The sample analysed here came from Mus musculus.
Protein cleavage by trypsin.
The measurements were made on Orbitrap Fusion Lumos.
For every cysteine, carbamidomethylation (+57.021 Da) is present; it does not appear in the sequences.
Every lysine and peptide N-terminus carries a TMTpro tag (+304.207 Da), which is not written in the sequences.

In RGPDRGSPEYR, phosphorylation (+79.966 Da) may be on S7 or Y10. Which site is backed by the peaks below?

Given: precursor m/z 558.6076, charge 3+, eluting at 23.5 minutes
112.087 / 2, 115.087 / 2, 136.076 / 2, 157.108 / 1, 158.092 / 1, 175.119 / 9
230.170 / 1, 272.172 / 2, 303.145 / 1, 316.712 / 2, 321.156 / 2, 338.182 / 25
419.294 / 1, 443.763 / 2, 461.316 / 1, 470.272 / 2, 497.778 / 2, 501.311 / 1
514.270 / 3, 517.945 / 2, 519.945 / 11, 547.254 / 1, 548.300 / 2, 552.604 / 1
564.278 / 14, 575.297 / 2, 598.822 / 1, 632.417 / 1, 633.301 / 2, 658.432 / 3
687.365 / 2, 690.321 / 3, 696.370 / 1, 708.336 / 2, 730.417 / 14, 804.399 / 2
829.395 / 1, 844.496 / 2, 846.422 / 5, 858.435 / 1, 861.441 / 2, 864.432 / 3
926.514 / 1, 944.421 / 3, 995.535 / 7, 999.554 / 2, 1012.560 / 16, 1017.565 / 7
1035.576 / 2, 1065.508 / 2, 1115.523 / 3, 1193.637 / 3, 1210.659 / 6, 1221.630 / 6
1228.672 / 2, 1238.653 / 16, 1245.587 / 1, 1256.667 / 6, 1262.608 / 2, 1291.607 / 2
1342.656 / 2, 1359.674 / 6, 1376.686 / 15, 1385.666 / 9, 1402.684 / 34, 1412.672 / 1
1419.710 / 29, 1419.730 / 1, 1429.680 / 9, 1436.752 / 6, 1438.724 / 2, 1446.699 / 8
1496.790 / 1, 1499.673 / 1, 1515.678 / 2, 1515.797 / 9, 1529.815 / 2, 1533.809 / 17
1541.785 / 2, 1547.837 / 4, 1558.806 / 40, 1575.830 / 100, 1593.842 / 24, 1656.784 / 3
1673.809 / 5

Agreement with y2 at 338.182 and y4 at 564.278 is found for S7 but not for Y10. The modification resides on S7; written in full, RGPDRGS[Phospho]PEYR.

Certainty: 0.99
Identified fragments: 112.087 (R-NH3 immonium) | 136.076 (Y immonium) | 157.108 (y1-H2O) | 158.092 (y1-NH3) | 175.119 (y1) | 321.156 (y2-NH3) | 338.182 (y2) | 443.763 (b5++) | 461.316 (b1) | 501.311 (b2-NH3) | 547.254 (y4-NH3) | 552.604 (prec-H2O+++) | 564.278 (y4) | 633.301 (y5-H3PO4) | 690.321 (y6-H3PO4) | 730.417 (b4) | 846.422 (y7-H3PO4) | 926.514 (b6-NH3) | 1012.560 (b7-H3PO4) | 1115.523 (y10-H3PO4) | 1238.653 (b9-H3PO4) | 1673.809 (prec)